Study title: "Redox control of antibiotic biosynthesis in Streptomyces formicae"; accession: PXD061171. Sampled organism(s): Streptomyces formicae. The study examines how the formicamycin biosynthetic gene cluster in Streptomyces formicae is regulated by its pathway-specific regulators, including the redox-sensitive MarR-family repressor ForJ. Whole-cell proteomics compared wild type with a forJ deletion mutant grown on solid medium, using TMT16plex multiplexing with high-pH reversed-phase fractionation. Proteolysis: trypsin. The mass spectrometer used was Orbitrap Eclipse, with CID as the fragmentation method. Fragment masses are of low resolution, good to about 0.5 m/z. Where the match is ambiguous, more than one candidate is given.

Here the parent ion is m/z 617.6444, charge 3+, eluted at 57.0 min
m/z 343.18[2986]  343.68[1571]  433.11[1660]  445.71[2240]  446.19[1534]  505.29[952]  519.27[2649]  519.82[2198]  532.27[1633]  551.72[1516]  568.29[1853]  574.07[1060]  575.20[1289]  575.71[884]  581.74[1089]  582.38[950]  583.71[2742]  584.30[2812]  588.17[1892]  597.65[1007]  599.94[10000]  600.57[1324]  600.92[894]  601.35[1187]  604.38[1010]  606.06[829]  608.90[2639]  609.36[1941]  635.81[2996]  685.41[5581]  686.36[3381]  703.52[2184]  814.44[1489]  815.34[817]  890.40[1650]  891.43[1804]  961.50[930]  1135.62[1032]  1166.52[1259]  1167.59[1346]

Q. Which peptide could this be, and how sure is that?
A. (tmtpro)-QVDNEFEPGQVER [very high]

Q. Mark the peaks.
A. 588.17 y_5, 685.41 y_6, 343.18 y_6++, 814.44 y_7, 961.50 y_8, 433.11 b_1, 532.27 b_2, 890.40 b_5, 519.27 b_6++, 1166.52 b_7, 583.71 b_7++, 815.34 y_7 13C

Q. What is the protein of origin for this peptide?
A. Cytoskeleton protein RodZ-like C-terminal domain-containing protein (KY5_5879, A0A291QHA2), residues 280 to 292.

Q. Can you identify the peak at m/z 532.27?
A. Identity of m/z 532.27: b_2 - the first 2 residues (QV), charge 1+.

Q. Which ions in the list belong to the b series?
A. b1, b2, b5, b6 and b7.

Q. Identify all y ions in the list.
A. y5, y6, y7 and y8.